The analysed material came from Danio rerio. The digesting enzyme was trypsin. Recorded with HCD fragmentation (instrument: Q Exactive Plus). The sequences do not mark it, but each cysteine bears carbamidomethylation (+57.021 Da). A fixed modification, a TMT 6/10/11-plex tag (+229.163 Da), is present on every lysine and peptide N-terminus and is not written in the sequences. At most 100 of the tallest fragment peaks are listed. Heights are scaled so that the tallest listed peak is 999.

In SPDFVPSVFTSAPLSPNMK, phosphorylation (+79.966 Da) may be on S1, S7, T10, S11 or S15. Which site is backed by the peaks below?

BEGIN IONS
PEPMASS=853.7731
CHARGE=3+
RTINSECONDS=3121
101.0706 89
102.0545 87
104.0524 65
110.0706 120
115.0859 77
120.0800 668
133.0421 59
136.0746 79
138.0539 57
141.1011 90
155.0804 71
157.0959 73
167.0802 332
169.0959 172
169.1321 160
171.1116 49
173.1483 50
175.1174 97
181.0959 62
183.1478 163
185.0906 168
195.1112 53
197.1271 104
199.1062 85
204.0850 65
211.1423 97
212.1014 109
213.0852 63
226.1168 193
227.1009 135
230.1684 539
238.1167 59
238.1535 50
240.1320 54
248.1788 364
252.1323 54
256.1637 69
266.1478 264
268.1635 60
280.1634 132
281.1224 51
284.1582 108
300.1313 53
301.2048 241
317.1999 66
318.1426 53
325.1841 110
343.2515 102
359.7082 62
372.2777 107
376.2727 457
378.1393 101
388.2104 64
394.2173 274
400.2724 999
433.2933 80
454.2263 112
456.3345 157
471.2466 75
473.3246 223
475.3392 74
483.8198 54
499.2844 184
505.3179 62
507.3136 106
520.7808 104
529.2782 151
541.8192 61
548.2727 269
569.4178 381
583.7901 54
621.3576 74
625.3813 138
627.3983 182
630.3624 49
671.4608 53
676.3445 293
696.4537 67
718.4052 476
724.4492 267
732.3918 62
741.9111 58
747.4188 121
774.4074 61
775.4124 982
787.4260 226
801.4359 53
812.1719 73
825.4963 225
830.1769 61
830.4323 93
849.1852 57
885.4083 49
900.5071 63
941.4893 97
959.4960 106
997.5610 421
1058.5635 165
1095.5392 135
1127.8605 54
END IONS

S15 is the site: SPDFVPSVFTSAPLS(ph)PNMK. ion(s): y(7)^2 at 548.2727, y(8)^2 at 583.7901 and y(7) at 1095.5392 | fits: S15 | does not fit: S11. The modification must be on S15, not on T10, to fit y(7)^2 at 548.2727, y(8)^2 at 583.7901 and y(7) at 1095.5392. S15, not S7, is consistent with y(7)^2 at 548.2727, b(8) at 1058.5635 and y(7) at 1095.5392.

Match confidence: high
Peak annotations: 104.05 immonium M; 120.08 immonium F; 230.17 cleaved tag; 266.15 VPS-H2O internal; 284.16 VPS internal; 317.20 b(1); 359.71 y(4)^2; 376.27 y(1); 378.14 PLS(ph) internal; 394.22 y(5)-H3PO4^2; 499.28 y(7)-H3PO4^2; 507.31 y(2); 529.28 b(3); 548.27 y(7)^2; 583.79 y(8)^2; 621.36 y(3); 676.34 b(4); 718.41 y(4); 747.42 a(5); 775.41 b(5); 787.43 y(5)-H3PO4; 885.41 y(5); 900.51 y(6)-H3PO4; 941.49 b(7)-H2O; 959.50 b(7); 997.56 y(7)-H3PO4; 1058.56 b(8); 1095.54 y(7)